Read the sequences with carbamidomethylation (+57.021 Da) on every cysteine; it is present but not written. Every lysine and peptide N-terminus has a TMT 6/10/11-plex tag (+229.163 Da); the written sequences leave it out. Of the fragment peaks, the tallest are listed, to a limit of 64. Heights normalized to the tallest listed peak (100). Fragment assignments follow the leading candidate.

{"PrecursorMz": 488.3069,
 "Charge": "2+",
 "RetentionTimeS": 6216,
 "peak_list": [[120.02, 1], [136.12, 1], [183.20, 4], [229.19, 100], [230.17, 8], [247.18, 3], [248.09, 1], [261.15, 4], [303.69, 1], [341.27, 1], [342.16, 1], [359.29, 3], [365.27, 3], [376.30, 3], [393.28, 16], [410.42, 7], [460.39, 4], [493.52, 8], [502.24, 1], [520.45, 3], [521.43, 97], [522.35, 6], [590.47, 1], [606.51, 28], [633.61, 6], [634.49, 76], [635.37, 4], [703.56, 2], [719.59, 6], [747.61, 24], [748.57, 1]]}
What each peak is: 229.19 = y2+ +PL, 521.43 = b3+ +AGY, 634.49 = b4+ +I, 747.61 = b5+ +I, 493.52 = a3+, 606.51 = a4+, 719.59 = a5+, 522.35 = b3+ iso1, 635.37 = b4+ iso1, 748.57 = b5+ iso1
Peptide matches:
1. AGYIIPL (85%)
Calculated mass: 974.6004 Da
Precursor error: -1.1 ppm
Bonds covered: 3 of 6
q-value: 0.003
Protein: Lysosomal alpha-glucosidase (GAA, P10253)
Location: 820-826
Species: Homo sapiens

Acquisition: Sample source (organism): Homo sapiens. Digestion of the proteins employed trypsin. MS2 spectra: HCD, acquired on Orbitrap Fusion. The fragment scans are low resolution (about ±0.5 m/z).